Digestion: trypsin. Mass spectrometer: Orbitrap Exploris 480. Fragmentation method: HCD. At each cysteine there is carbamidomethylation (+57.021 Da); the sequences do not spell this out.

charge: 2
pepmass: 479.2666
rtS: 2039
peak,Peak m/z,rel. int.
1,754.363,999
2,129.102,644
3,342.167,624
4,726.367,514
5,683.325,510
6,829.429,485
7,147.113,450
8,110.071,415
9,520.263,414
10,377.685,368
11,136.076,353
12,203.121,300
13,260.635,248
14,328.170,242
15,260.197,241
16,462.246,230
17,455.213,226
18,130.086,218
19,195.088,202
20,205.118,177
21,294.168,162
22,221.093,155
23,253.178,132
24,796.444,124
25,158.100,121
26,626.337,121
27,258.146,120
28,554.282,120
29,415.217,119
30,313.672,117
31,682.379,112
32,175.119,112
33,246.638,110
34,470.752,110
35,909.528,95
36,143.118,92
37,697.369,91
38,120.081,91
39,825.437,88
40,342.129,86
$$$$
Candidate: KPDELVEK - 0.90
Mods: none | Elemental formula: C42H72N10O15 | Calculated mass: 956.5179 Da | Mass error: +0.8 ppm | Matched intensity: 22% | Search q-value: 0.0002 | Precursor neutral mass: 956.519 Da | Stretches of unproven order: P2-V6
Interpreted peaks:
y1-H2O	129.102
y1-NH3	130.086
y1	147.113
y2-H2O	258.146
y7 2+	415.217
precursor-NH3 2+	470.752
b6	682.379
y7	829.429